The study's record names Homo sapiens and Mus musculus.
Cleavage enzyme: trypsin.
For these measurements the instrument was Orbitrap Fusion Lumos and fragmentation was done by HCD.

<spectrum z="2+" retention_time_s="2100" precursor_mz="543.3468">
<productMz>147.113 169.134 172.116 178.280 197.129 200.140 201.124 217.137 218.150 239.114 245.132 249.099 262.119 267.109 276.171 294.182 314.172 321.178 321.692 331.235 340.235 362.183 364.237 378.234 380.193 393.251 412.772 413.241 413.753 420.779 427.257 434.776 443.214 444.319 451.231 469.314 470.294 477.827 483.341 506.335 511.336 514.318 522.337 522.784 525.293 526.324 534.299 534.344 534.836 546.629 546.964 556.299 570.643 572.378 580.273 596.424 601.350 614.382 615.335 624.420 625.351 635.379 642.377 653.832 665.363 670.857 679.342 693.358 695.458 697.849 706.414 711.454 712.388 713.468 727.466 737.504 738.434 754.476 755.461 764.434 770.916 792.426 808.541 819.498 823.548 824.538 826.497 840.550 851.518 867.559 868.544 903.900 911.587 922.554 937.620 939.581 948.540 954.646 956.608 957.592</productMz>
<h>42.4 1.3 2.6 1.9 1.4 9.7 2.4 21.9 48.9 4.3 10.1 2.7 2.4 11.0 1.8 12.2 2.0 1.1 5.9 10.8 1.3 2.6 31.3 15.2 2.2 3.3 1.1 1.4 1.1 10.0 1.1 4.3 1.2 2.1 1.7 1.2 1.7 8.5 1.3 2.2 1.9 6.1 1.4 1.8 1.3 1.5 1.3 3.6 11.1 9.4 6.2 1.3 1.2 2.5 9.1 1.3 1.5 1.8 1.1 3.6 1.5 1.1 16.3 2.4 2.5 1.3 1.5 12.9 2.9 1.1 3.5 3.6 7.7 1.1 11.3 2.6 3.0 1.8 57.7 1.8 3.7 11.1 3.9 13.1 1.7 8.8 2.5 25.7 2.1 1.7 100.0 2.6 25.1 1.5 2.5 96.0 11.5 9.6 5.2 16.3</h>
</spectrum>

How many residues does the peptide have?
A total of 9 residues.

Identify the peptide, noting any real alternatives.
MLIRQLLAK [99%]

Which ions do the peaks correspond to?
b7 (868.544); b8 (939.581); b6 (755.461); y2 (218.150); y1 (147.113); a7 (840.550); a8 (911.587); a2 (217.137); b5 (642.377); b6(2+) (378.234); a6 (727.466); precursor-17(2+) (534.836); y3 (331.235); b2 (245.132); y2-18 (200.140); y8 (954.646); y7-17 (824.538); y8(2+) (477.827); b4 (514.318); b5(2+) (321.692); b7(2+) (434.776); precursor-18(2+) (534.344); y6-17 (711.454); b6-17 (738.434); y8-17 (937.620); y5 (572.378); y2-17 (201.124); b7-17 (851.518); y4 (444.319); internal LIRQ (511.336); a5 (614.382); b8(2+) (470.294); b8-17 (922.554); b5-17 (625.351); y8-17(2+) (469.314); y7-17(2+) (412.772)

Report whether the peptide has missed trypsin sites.
1: after R4.